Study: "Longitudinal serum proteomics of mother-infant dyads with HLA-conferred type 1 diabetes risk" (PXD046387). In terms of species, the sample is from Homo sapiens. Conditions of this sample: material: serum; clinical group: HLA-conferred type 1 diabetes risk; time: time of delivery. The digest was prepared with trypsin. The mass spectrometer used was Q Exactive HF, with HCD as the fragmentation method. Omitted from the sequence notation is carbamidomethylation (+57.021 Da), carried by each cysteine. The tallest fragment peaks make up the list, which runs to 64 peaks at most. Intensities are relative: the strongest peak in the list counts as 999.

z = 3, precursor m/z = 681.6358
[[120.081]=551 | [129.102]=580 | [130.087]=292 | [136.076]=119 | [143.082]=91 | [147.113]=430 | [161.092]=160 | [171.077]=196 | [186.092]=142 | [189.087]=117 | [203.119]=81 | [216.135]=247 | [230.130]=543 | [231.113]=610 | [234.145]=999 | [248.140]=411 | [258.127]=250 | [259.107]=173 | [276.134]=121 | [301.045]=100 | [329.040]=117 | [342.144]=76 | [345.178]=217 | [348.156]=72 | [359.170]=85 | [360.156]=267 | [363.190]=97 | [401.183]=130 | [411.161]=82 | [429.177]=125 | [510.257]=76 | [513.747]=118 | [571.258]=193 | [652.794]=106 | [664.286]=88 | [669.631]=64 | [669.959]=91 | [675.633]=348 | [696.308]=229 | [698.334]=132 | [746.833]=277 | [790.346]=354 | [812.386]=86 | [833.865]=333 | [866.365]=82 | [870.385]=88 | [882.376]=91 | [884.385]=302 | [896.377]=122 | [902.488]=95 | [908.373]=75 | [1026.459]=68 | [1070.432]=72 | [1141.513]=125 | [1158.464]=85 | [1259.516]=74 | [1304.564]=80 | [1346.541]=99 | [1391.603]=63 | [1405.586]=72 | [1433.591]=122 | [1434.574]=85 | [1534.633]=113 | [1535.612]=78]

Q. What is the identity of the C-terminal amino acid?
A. Lysine [K].

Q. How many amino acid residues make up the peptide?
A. It contains 18 residues.

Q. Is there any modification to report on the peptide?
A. Yes, as follows: deamidation on N9.

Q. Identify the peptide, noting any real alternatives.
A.
* QFTSSTSYN(deam)RGDSTFESK | 99%

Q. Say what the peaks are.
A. 120.081 imm(F), 129.102 y1-H2O+, 130.087 y1-NH3+, 136.076 imm(Y), 147.113 y1+, 161.092 internal-TS-CO, 171.077 internal-TS-H2O, 189.087 internal-TS, 216.135 y2-H2O+, 234.145 y2+, 248.140 a2+, 258.127 b2-H2O+, 259.107 b2-NH3+, 276.134 b2+, 345.178 y3-H2O+, 359.170 b3-H2O+, 360.156 b3-NH3+, 363.190 y3+, 510.257 y4+, 513.747 y9++, 571.258 y10++, 652.794 y11++, 664.286 b12-H2O++, 675.633 parent-H2O+++, 696.308 y12++, 698.334 y6+, 746.833 y13++, 790.346 y14++, 833.865 y15++, 870.385 y8+, 884.385 y16++, 896.377 b16-H2O++, 1141.513 y10+, 1304.564 y11+, 1391.603 y12+

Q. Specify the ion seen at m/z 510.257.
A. The peak at m/z 510.257 is assigned to y4+, which represents the last 4 residues (FESK), charge 1+.

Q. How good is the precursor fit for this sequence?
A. Calc. m/z 681.6361, error -0.5 ppm.

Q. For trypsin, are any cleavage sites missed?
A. 1 in total, after R10.